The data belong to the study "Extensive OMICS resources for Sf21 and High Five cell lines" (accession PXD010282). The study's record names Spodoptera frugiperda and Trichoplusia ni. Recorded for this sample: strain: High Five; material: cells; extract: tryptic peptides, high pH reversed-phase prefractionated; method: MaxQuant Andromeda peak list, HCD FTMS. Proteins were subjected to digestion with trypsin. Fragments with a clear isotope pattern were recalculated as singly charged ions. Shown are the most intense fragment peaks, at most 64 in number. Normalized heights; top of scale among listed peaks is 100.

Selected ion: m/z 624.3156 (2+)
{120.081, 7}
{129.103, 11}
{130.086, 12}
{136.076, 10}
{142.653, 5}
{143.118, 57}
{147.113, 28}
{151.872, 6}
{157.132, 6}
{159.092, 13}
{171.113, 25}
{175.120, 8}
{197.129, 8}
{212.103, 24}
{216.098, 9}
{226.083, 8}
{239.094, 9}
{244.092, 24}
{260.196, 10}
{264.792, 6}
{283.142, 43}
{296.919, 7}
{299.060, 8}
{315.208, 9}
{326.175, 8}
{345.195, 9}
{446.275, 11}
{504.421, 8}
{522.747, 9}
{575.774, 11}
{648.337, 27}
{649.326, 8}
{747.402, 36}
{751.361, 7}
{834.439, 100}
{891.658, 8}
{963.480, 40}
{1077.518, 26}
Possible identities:
1. GLNESVSDWIK [almost certain]
PTMs: none
Molecular formula: C55H86N14O19
Calculated mass: 1246.6194 Da
Explained intensity: 66%
Protein's organism: Trichoplusia ni
Measured neutral mass: 1246.617 Da
Residues the ladder does not order: G1-L2, S7-D8
Peaks accounted for: 834.439 = y7; 143.118 = a2; 963.480 = y8; 747.402 = y6; 147.113 = y1; 648.337 = y5; 1077.518 = y9; 171.113 = b2; 244.092 = internal NE; 159.092 = imm. W; 130.086 = y1-NH3; 446.275 = y3; 129.103 = y1-H2O; 260.196 = y2; 216.098 = internal NE-CO; 226.083 = internal NE-H2O